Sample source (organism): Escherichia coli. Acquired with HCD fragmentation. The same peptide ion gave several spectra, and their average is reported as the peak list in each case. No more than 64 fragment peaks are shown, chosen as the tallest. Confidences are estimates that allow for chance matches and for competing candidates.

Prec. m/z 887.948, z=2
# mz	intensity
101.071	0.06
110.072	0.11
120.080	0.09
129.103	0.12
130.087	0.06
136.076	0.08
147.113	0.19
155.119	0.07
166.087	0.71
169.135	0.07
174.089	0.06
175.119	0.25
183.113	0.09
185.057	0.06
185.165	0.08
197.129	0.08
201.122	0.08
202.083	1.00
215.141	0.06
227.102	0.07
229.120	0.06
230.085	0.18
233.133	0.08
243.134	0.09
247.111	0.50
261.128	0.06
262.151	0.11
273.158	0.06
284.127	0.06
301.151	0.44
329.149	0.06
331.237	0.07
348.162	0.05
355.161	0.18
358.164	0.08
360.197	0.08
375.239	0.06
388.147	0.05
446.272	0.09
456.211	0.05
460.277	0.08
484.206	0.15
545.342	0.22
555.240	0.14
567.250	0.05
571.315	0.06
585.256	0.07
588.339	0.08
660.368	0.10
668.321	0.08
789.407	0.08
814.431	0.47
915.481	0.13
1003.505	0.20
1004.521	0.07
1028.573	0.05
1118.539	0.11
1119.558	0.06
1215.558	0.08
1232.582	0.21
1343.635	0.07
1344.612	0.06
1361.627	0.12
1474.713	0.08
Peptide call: VM(ox)LSGNELTPEQEALK
Posterior probability: 99%
Mods: oxidation on M2
Chemical formula: C75H127N19O28S
Theoretical neutral mass: 1773.8819 Da
Explained intensity: 32%
Bond coverage: 9 of 15
Order not shown by the fragments: V1-M2, S4-E7, P10-E11, A14-L15
Fragment matches: imm Q 101.071; y1-H2O 129.103; y1-NH3 130.087; y1 147.113; b2-CH4SO 183.113; b2 247.111; internal-QEA 329.149; y3 331.237; internal-M(ox)LS 348.162; internal-PEQ 355.161; b3 360.197; internal-SGNE 388.147; internal-TPEQ 456.211; y4 460.277; internal-PEQE 484.206; internal-PEQEA 555.240; y5-NH3 571.315; y5 588.339; internal-PEQEAL 668.321; y7 814.431; y8 915.481; y9 1028.573